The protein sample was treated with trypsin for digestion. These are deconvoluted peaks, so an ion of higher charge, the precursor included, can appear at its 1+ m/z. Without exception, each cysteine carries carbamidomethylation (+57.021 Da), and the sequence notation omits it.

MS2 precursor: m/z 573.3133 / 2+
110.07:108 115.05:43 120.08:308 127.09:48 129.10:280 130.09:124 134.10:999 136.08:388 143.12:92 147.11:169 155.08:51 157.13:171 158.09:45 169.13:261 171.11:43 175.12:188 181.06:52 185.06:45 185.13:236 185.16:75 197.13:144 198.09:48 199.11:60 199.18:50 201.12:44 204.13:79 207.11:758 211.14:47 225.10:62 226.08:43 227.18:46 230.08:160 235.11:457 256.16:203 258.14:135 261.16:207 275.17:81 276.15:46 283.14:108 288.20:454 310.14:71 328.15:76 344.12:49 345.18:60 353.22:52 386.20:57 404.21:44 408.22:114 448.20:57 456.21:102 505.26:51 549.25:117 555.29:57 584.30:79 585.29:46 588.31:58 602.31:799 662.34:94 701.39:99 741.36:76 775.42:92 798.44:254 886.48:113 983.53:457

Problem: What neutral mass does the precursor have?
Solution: 1144.612 Da, which is the difference m/z − 1.00728 multiplied by 2.

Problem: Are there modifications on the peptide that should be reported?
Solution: No.

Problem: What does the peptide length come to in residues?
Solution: Residue count: 10.

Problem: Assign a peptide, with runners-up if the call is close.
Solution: SFIPVPTEQK
ID confidence: 99%

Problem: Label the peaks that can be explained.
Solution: 147.11 is y1, 275.17 is y2, 404.21 is y3, 505.26 is y4, 602.31 is y5, 701.39 is y6, 798.44 is y7, 235.11 is b2, 129.10 is y1-H2O, 130.09 is y1-NH3, 258.14 is y2-NH3, 386.20 is y3-H2O, 584.30 is y5-H2O, 585.29 is y5-NH3, 207.11 is a2, 310.14 is int. PTE-H2O, 328.15 is int. PTE, 456.21 is int. PTEQ, 120.08 is imm F